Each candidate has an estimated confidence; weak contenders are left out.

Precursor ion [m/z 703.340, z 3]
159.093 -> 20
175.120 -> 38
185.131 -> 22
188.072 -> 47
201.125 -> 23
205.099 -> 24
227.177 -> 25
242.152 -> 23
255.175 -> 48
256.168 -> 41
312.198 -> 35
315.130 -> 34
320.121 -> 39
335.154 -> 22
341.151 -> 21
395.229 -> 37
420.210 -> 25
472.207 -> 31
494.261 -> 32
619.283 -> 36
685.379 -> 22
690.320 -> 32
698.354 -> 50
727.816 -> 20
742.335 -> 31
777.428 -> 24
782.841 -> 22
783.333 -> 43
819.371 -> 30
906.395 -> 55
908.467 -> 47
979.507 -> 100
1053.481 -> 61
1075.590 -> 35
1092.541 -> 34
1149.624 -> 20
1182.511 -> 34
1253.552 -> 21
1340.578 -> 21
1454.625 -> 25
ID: (+27.99)-IIGTLQNSAEFSEAFHC(+57.02)R
How sure: strong, 85%
Mods: formylation on the N-terminus and carbamidomethylation on C17
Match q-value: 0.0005
Protein match: Neprilysin (MME, P08473)
Organism: Homo sapiens
Measured neutral mass: 2106.998 Da
What each peak is:
175.120,y(1) +R
335.154,y(2) +C(+57.02)
472.207,y(3) +H
619.283,y(4) +F
690.320,y(5) +A
819.371,y(6) +E
906.395,y(7) +S
1053.481,y(8) +F
1182.511,y(9) +E
1253.552,y(10) +A
1340.578,y(11) +S
1454.625,y(12) +N
727.816,y(12)^2+
255.175,b(2) +(+27.99)-II
312.198,b(3) +G
782.841,y(13)-H2O^2+
783.333,y(13)-NH3^2+
395.229,b(4)-H2O
227.177,a(2)
242.152,internal LQ

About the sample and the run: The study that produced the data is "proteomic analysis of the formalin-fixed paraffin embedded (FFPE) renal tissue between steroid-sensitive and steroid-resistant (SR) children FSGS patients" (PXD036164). The sample was taken from Homo sapiens. Experimental condition: material: kidney biopsy, formalin-fixed paraffin-embedded; clinical group: focal segmental glomerulosclerosis (children). Protease: trypsin. Acquisition details: instrument Q Exactive HF, fragmentation HCD.